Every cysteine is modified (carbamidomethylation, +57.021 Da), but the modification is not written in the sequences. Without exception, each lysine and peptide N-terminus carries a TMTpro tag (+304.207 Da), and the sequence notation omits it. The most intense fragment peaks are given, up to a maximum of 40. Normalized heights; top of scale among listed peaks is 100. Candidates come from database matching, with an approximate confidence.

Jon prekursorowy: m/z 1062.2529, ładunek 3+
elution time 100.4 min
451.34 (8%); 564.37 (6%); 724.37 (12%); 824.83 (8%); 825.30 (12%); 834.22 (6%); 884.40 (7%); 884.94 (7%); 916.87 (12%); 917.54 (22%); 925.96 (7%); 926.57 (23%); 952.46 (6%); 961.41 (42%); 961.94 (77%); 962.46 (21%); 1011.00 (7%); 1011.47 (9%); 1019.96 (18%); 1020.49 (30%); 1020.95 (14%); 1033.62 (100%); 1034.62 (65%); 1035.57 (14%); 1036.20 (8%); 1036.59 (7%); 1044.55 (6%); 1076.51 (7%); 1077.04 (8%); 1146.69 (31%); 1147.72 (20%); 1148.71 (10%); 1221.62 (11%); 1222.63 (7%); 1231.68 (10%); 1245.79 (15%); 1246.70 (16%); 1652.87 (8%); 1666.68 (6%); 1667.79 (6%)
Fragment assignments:
451.34  y1
564.37  y2
724.37  y3
824.83  b15-H2O²⁺
834.22  b15²⁺
884.40  b16²⁺
925.96  b17-H2O²⁺
961.94  b18-H2O²⁺
1011.00  b19-H2O²⁺
1020.49  b19²⁺
1033.62  y6
1034.62  y6 isotope
1077.04  b20²⁺
1146.69  y7
1147.72  y7 isotope
1221.62  b10
1222.63  b10 isotope
1245.79  y8
1666.68  b15
1667.79  b15 isotope
Best candidate: VGGGPLSDAYTGDTATTAVLPVLCLK
Reliability: probable, 90%
Close rivals: none
Molecular formula: C129[13C]14H236N30[15N]4O44S | Theoretical neutral mass: 3183.7346 Da | Cleavages seen: 9 of 25 | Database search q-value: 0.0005 | From protein: Flagellar hook-length control protein FliK (KY5_7610, A0A291QM47) | Organism: Streptomyces formicae | Order taken from the database: V1-Y10, T11-A15, T17-A18, P21-L23

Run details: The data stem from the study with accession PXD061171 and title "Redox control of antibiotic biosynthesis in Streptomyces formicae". In terms of species, the sample is from Streptomyces formicae. Sample conditions: material: whole-cell biomass; medium: SFM agar; time: 5 days growth. The peptides result from digestion with trypsin. Spectra from Orbitrap Eclipse, fragmentation method CID. Expect fragment mass errors of up to 0.5 m/z.